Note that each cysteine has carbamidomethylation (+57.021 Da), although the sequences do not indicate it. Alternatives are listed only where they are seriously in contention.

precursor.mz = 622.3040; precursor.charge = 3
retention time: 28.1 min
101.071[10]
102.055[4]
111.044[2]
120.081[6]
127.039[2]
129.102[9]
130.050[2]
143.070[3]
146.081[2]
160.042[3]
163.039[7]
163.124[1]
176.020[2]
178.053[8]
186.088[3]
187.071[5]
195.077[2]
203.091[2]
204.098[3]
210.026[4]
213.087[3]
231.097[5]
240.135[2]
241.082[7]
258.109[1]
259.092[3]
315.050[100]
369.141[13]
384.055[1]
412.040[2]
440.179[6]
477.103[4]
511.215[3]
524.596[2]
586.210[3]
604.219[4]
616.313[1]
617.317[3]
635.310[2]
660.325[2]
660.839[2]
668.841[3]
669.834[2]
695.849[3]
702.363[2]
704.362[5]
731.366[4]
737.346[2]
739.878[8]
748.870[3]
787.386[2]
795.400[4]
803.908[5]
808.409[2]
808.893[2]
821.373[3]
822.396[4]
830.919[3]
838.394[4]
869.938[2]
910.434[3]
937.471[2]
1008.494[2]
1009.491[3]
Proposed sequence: EEQAAAEKAVTKEEFQG
Match probability: 0.99
PTMs: none | Calculated monoisotopic mass: 1863.8850 Da | Share of listed intensity explained: 40% | Bonds covered: 9 of 16 | Neutral mass: 1863.890 Da
Peak identities: 204.098: y2, 737.346: y6, 838.394: y7, 937.471: y8, 1008.494: y9, 668.841: y12++, 704.362: y13++, 739.878: y14++, 803.908: y15++, 259.092: b2, 186.088: y2-H2O, 187.071: y2-NH3, 821.373: y7-NH3, 660.325: y12-NH3++, 695.849: y13-NH3++, 731.366: y14-NH3++, 795.400: y15-NH3++, 241.082: b2-H2O, 369.141: b3-H2O, 440.179: b4-H2O, 511.215: b5-H2O, 910.434: b9-H2O, 1009.491: b10-H2O, 748.870: b14-H2O++, 822.396: b15-H2O++, 102.055: a1, 231.097: a2, 101.071: Imm-Q, 120.081: Imm-F

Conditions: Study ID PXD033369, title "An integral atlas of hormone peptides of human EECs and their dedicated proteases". Species: Homo sapiens. Human ileum-derived organoids with doxycycline-inducible NEUROG3 were differentiated into enteroendocrine cells to study prohormone processing. CRISPR-Cas9 knockouts of hormone-processing proteases (PCSK1, PCSK2, PCSK1/PCSK2, CPE, CPB1 and others) were compared with parental and wild-type sibling clones by peptidomics of intracellular lysates and stimulated secretomes, in technical triplicates. Protease treatment was omitted before the peptides were measured. Data acquired on Orbitrap Exploris 480.